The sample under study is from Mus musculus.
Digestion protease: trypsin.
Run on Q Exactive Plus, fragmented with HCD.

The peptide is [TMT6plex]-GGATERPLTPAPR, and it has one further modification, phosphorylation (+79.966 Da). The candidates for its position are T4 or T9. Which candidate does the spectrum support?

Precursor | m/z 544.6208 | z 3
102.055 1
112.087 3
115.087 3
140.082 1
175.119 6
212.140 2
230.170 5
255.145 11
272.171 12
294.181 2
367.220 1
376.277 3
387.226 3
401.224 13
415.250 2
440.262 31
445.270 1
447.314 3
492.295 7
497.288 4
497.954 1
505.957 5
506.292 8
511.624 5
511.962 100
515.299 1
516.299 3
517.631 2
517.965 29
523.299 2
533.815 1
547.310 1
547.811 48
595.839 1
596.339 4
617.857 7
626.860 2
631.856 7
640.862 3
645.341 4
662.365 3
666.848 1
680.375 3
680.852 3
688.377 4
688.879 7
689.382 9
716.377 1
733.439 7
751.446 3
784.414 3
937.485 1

With the modification at T9, the peptide reads [TMT6plex]-GGATERPLT[Phospho]PAPR. b6^2 at 401.224, b8^2 at 506.292 and b5 at 645.341 can be matched with the modification on T9, but not with it on T4.

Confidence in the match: very strong, 99%
Assignments: 175.119 y1; 272.171 y2; 440.262 y4; 415.250 b3; 516.299 b4; 645.341 b5; 401.224 b6^2; 506.292 b8^2; 255.145 y2-NH3; 523.299 y5-H3PO4; 733.439 y7-H3PO4; 367.220 y7-H3PO4^2; 445.270 y8-H3PO4^2; 595.839 y11-H3PO4^2; 784.414 b6-NH3; 497.288 b8-H2O^2; 547.811 b9-H3PO4^2; 596.339 b10-H3PO4^2; 631.856 b11-H3PO4^2; 511.962 parent-H3PO4^3; 102.055 imm E; 112.087 imm R-NH3; 230.170 cleaved tag